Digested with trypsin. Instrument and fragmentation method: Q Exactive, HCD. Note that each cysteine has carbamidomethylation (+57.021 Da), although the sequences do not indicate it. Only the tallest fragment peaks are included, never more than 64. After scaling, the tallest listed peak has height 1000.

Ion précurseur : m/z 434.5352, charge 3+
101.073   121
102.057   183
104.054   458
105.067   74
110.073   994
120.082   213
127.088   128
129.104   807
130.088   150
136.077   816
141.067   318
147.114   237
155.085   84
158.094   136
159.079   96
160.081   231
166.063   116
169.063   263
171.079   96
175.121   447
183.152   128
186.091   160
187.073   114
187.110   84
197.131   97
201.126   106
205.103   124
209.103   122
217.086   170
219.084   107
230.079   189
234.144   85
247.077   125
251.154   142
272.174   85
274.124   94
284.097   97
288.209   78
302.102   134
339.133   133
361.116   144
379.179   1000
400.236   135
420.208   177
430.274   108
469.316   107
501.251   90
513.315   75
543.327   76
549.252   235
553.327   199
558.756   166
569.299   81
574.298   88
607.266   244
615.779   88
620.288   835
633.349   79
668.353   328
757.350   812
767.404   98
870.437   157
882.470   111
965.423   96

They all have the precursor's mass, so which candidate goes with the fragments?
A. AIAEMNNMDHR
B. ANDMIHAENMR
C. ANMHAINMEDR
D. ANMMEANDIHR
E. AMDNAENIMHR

ANDMIHAENMR, choice B. Per candidate, the matched b and y ions number 2 for A, 10 for B, 4 for C, 4 for D and 3 for E.

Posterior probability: 0.99
Peak assignments: 102.057 = E immonium, 104.054 = M immonium, 110.073 = H immonium, 158.094 = a2, 169.063 = b2-NH3, 175.121 = y1, 186.091 = b2, 219.084 = int(DM-CO), 230.079 = int(ND), 247.077 = int(DM), 251.154 = int(IH), 379.179 = y6++, 420.208 = y3, 549.252 = y4, 558.756 = y9++, 607.266 = y10-NH3++, 615.779 = y10++, 620.288 = y5, 757.350 = y6, 870.437 = y7